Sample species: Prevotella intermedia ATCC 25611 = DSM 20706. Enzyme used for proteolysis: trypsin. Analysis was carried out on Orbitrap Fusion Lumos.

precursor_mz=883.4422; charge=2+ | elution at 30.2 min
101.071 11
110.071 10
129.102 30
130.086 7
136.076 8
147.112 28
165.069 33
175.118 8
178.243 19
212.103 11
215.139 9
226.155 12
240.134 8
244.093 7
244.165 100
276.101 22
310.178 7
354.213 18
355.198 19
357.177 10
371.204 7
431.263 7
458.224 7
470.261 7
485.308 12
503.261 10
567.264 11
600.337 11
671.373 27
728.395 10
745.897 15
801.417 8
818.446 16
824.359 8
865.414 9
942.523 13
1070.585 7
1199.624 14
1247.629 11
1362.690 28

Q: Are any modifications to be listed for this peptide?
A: Yes. The peptide carries the following: oxidation on M1.

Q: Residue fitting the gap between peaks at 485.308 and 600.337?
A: They sit 115.029 apart, and that matches aspartate (D) (residue mass 115.027).

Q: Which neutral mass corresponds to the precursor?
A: Taking the proton mass 1.00728 off the m/z and then multiplying by 2 gives 1764.870 Da.

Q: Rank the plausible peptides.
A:
- M[Oxidation]QKYEQTLQDLQPK | 99%

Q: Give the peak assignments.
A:
mz,ion
101.071,immonium Q
129.102,y1-H2O
130.086,y1-NH3
136.076,immonium Y
147.112,y1
212.103,b2-CH4SO
215.139,int(TL)
226.155,y2-H2O
244.093,int(QD)
244.165,y2
276.101,b2
354.213,y3-H2O
355.198,y3-NH3
357.177,int(LQD)
458.224,int(TLQD)
470.261,int(LQDL)
485.308,y4
503.261,b4-CH4SO
567.264,b4
600.337,y5
728.395,y6
745.897,y12++
801.417,y13-NH3++
824.359,b6
942.523,y8
1070.585,y9
1199.624,y10
1362.690,y11